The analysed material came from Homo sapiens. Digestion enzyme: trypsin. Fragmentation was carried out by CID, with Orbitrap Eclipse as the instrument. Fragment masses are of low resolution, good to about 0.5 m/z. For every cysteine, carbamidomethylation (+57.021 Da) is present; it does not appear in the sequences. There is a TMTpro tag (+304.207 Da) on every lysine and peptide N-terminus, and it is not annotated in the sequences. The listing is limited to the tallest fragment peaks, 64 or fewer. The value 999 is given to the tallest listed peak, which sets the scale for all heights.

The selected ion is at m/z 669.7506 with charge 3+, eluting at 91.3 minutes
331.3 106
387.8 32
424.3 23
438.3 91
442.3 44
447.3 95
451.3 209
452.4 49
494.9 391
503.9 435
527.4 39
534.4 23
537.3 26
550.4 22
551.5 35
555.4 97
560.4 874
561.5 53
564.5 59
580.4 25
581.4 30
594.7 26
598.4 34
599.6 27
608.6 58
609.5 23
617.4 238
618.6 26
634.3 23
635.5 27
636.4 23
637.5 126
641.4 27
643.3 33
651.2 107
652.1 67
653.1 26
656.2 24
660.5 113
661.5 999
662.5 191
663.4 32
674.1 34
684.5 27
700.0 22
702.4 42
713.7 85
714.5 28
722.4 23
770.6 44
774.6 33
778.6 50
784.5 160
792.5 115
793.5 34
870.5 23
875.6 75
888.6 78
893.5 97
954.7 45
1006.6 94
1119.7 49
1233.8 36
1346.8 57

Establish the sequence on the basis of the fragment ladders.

Precursor m/z 669.7506 at 3+ works out to 2006.230 Da neutral mass.

For the y series, read from the C-terminus and start from water plus a proton (19.018):
y1 451.3: +432.3 = K(+304.21)
y2 564.5: +113.2 = L/I
y3 661.5: +97.0 = P
y4 774.6: +113.1 = L/I
y5 888.6: +114.0 = N
From the last y ion to the intact peptide (MH+): 1118.6 = a stretch of undetermined residues

b-ion series, N-terminus onward, starting at 1.007 (a proton):
b ion 550.4: +549.4 = a gap that could be M + N, after taking off the terminal +304.21
b ion 792.5: +242.1 = a gap that could be E + L/I, or N + Q
b ion 893.5: +101.0 = T
b ion 1006.6: +113.1 = L/I
b ion 1119.7: +113.1 = L/I
b ion 1233.8: +114.1 = N
b ion 1346.8: +113.0 = L/I
Last b ion to MH+ minus water: 642.4 = a stretch of undetermined residues

From these steps alone: (549.4 Da)(242.1 Da)TLLNLPLK. Each L may be isoleucine.

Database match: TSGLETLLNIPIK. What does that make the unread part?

[TMTpro]-TSG weighs 549.308, for the gap of 549.4.
LE weighs 242.127, for the gap of 242.1.
Calculated mass 2006.227 Da; observed 2006.230 Da.

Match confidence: 99%
Assigned peaks:
331.3 y3(2+)
438.3 b6-H2O(2+)
447.3 b6(2+)
451.3 y1
452.4 y1 M+1
494.9 b7-H2O(2+)
503.9 b7(2+)
550.4 b3
560.4 b8(2+)
564.5 y2
617.4 b9(2+)
661.5 y3
662.5 y3 M+1
713.7 b11-H2O(2+)
722.4 b11(2+)
774.6 y4
792.5 b5
793.5 b5 M+1
888.6 y5
893.5 b6
1006.6 b7
1119.7 b8
1233.8 b9
1346.8 b10